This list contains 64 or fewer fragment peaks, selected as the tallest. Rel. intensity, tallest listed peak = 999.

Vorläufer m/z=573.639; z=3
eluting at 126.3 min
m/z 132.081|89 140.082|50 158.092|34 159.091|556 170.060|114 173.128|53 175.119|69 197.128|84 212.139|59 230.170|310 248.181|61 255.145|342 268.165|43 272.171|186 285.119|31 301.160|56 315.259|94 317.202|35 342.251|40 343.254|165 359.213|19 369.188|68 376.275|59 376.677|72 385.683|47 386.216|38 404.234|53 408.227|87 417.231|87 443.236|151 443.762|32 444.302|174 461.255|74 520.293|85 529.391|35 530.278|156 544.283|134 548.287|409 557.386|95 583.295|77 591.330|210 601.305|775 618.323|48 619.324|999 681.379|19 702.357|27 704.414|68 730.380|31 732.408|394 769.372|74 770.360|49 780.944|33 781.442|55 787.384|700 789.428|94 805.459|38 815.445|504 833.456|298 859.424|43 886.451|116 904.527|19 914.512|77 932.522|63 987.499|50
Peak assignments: 175.12 -> y1 +R, 272.17 -> y2 +P, 386.22 -> y3 +N, 443.24 -> y4 +G, 544.28 -> y5 +T, 601.31 -> y6 +G, 787.38 -> y7 +W, 886.45 -> y8 +V, 987.50 -> y9 +T, 317.20 -> b1 +(+229.16)-S, 404.23 -> b2 +S, 461.26 -> b3 +G, 548.29 -> b4 +S, 619.32 -> b5 +A, 732.41 -> b6 +L, 833.46 -> b7 +T, 932.52 -> b8 +V, 158.09 -> y1-NH3, 255.15 -> y2-NH3, 369.19 -> y3-NH3, 583.30 -> y6-H2O, 769.37 -> y7-H2O, 770.36 -> y7-NH3, 385.68 -> y7-NH3++, 530.28 -> b4-H2O, 815.45 -> b7-H2O, 914.51 -> b8-H2O, 520.29 -> a4, 591.33 -> a5, 704.41 -> a6, 805.46 -> a7, 904.53 -> a8, 159.09 -> imm. W, 230.17 -> whole tag
First choice: (+229.16)-SSGSALTVWGTGNPR
How sure: 0.99
PTMs: a TMT 6/10/11-plex tag on the N-terminus
Molecular formula: C71[13C]4H120N21[15N]O24
Calculated mass: 1717.8950 Da
Matched intensity: 79%
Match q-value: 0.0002
Order not shown by the fragments: none

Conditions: In terms of species, the sample is from Homo sapiens. The sample: material: lung tissue; clinical group: never-smoker lung adenocarcinoma without EGFR or ALK alteration; extract: tryptic peptides, high-pH reversed-phase fraction, global proteome; fraction: 3. Digestion protease: trypsin. Acquisition: HCD on Q Exactive.